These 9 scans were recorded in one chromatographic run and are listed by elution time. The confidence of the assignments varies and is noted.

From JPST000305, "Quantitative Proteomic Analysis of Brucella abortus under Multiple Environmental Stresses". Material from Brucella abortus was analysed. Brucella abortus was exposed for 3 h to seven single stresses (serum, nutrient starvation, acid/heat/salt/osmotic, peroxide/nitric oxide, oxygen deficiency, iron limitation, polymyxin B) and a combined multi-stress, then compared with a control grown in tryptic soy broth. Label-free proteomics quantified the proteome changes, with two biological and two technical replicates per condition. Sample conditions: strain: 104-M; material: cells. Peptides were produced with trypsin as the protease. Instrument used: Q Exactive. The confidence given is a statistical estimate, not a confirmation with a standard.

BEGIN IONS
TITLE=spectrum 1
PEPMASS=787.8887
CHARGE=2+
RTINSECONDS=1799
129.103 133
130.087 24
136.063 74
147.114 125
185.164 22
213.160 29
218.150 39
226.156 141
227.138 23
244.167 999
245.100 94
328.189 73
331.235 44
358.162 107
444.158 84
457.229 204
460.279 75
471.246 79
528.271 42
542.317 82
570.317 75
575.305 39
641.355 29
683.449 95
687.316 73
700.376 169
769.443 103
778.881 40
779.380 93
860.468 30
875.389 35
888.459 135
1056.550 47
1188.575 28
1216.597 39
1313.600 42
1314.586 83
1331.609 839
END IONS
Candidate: RPFIADSTPAC[Carbamidomethyl]DPK - strong, 90%
Theoretical neutral mass: 1573.7559 Da | Precursor error: +4.4 ppm | Backbone bonds with an ion: 6 of 13
Annotated peaks: 129.103 y1-H2O, 130.087 y1-NH3, 147.114 y1, 226.156 y2-H2O, 227.138 y2-NH3, 244.167 y2, 444.158 internal-PAC[Carbamidomethyl]D, 687.316 y6, 700.376 b6, 778.881 precursor-H2O++, 779.380 precursor-NH3++, 860.468 a8, 875.389 y8, 888.459 b8, 1056.550 b10, 1216.597 b11, 1313.600 b12-H2O, 1314.586 b12-NH3, 1331.609 b12

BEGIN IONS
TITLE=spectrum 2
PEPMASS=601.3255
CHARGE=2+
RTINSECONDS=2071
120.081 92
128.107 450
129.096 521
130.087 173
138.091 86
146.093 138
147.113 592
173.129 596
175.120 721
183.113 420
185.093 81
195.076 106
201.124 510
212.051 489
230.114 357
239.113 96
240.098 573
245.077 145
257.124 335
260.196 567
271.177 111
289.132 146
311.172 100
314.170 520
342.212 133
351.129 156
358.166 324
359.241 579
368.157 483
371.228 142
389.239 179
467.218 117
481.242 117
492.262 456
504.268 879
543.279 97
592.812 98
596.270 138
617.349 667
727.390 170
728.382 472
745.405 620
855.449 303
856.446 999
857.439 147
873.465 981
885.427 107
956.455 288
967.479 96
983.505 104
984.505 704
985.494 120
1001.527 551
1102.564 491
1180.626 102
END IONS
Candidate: VTQQQLDELK - very strong, 99%
Theoretical neutral mass: 1200.6350 Da | Precursor error: +1.2 ppm | Backbone bonds with an ion: 9 of 9
Annotated peaks: 130.087 y1-NH3, 147.113 y1, 173.129 a2, 183.113 b2-H2O, 201.124 b2, 230.114 internal-TQ, 245.077 internal-DE, 257.124 internal-QQ, 260.196 y2, 311.172 b3-H2O, 371.228 y3-H2O, 389.239 y3, 492.262 y8-H2O++, 504.268 y4, 543.279 y9-NH3++, 592.812 precursor-NH3++, 617.349 y5, 727.390 y6-H2O, 728.382 y6-NH3, 745.405 y6, 855.449 y7-H2O, 856.446 y7-NH3, 873.465 y7, 983.505 y8-H2O, 984.505 y8-NH3, 1001.527 y8, 1102.564 y9

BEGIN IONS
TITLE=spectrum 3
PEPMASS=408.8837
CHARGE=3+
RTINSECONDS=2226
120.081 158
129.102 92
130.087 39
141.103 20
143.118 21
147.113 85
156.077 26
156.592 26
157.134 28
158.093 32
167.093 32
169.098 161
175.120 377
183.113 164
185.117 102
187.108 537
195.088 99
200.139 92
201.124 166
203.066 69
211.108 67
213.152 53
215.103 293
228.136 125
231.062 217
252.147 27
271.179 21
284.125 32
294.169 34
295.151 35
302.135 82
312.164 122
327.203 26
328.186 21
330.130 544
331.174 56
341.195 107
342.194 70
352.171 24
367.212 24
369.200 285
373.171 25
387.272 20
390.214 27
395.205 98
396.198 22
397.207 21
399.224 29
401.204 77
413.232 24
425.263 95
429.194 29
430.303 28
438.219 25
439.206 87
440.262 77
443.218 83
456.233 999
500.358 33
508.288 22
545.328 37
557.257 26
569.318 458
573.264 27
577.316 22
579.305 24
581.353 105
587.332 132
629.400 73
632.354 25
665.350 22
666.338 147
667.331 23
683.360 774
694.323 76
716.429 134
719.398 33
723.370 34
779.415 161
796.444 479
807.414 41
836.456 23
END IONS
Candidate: VDDVLNISGHR - very strong, 99%
Theoretical neutral mass: 1223.6258 Da | Precursor error: +2.8 ppm | Backbone bonds with an ion: 9 of 10
Annotated peaks: 156.592 y2++, 158.093 y1-NH3, 167.093 internal-GH-CO, 175.120 y1, 183.113 internal-IS-H2O, 187.108 a2, 195.088 internal-GH, 200.139 internal-LN-CO, 201.124 internal-IS, 203.066 internal-DD-CO, 215.103 b2, 228.136 internal-LN, 231.062 internal-DD, 294.169 y2-H2O, 295.151 y2-NH3, 302.135 a3, 327.203 internal-VLN, 328.186 internal-DVL, 330.130 b3, 352.171 y3-NH3, 369.200 y3, 390.214 y7-NH3++, 438.219 y4-H2O, 439.206 y4-NH3, 443.218 internal-DDVL, 456.233 y4, 569.318 y5, 665.350 y6-H2O, 666.338 y6-NH3, 683.360 y6, 779.415 y7-NH3, 796.444 y7
Probably co-isolated: HSLGLSSDVAIK [z=3] - 147.113 y1, 395.205 b4, 430.303 y4, 508.288 b5, 545.328 y5, 719.398 y7

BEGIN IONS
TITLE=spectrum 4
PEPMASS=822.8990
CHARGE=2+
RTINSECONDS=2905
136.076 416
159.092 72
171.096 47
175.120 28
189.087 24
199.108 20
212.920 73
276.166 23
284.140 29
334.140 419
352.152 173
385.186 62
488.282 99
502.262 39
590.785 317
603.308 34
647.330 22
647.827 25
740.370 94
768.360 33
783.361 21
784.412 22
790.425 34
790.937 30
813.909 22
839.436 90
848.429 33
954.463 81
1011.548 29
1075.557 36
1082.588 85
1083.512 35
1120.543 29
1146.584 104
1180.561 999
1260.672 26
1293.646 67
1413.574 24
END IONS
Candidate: STYLPEDVHDALER - very strong, 99%
Theoretical neutral mass: 1643.7791 Da | Precursor error: +2.6 ppm | Backbone bonds with an ion: 10 of 13
Annotated peaks: 136.076 imm(Y), 175.120 y1, 189.087 b2, 334.140 b3-H2O, 352.152 b3, 488.282 y4, 590.785 y10++, 603.308 y5, 647.330 y11++, 647.827 y11++ isotope, 740.370 y6, 839.436 y7, 954.463 y8, 1083.512 y9, 1180.561 y10, 1293.646 y11

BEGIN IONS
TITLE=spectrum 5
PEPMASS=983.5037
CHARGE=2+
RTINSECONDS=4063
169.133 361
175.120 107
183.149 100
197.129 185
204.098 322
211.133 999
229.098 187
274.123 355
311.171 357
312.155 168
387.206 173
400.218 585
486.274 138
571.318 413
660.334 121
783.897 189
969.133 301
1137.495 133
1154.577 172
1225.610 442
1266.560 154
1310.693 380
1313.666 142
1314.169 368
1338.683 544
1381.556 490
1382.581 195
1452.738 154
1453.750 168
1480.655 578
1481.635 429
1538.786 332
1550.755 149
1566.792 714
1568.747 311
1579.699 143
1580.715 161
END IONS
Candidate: DVTVRPWNWAINNPVNA - strong, 90%
Theoretical neutral mass: 1964.9857 Da | Precursor error: +3.6 ppm | Backbone bonds with an ion: 7 of 16
Annotated peaks: 204.098 y2, 311.171 internal-NPV, 400.218 y4, 571.318 b5, 783.897 b13++, 1154.577 b9, 1225.610 b10, 1310.693 a11, 1338.683 b11, 1452.738 b12, 1453.750 b12 isotope, 1538.786 a13, 1566.792 b13

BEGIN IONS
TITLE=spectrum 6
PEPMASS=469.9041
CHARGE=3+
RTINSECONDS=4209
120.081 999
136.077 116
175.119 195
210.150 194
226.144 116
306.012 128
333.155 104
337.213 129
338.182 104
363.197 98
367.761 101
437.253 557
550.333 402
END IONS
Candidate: FYDVDAFLVYR - strong, 90%
Theoretical neutral mass: 1406.6871 Da | Precursor error: +2.4 ppm | Backbone bonds with an ion: 4 of 10
Annotated peaks: 120.081 imm(F), 136.077 imm(Y), 175.119 y1, 338.182 y2, 437.253 y3, 550.333 y4

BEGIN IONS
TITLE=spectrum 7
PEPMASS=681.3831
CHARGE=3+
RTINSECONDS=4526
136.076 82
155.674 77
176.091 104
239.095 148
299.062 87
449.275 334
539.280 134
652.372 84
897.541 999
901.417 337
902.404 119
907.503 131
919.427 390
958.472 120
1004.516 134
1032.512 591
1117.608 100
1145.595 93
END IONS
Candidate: RFGLDGGESLIPALEQIVK - weak, 60% / something else - weak, 40%
Annotated peaks: 449.275 y8++, 539.280 internal-PALEQ, 897.541 y8, 901.417 b9-H2O, 902.404 b9-NH3, 919.427 b9, 1004.516 a10, 1032.512 b10, 1117.608 a11, 1145.595 b11

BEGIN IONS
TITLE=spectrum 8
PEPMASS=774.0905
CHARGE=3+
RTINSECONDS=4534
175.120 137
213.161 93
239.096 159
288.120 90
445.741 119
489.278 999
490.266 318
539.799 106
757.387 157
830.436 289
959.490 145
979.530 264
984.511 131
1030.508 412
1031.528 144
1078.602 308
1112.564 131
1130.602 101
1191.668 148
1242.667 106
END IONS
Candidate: RDPLPESLAVLVAEGDEIGLAR - strong, 90%
Theoretical neutral mass: 2319.2434 Da | Precursor error: +2.7 ppm | Backbone bonds with an ion: 7 of 21
Annotated peaks: 175.120 y1, 213.161 internal-VL, 445.741 b8-H2O++, 490.266 b9++, 539.799 b10++, 830.436 y8, 959.490 y9, 979.530 b9, 1030.508 y10, 1078.602 b10, 1112.564 y11-NH3, 1191.668 b11, 1242.667 y12

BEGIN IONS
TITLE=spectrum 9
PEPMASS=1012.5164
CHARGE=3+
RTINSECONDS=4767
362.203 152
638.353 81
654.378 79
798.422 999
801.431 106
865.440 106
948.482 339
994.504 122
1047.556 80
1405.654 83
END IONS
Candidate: EQVLLALGTPSTTATFDNEVFYYISQK - weak, 60% / something else - weak, 40%
Annotated peaks: 362.203 y3, 638.353 y5, 654.378 b6, 948.482 y7, 1047.556 y8, 1405.654 y11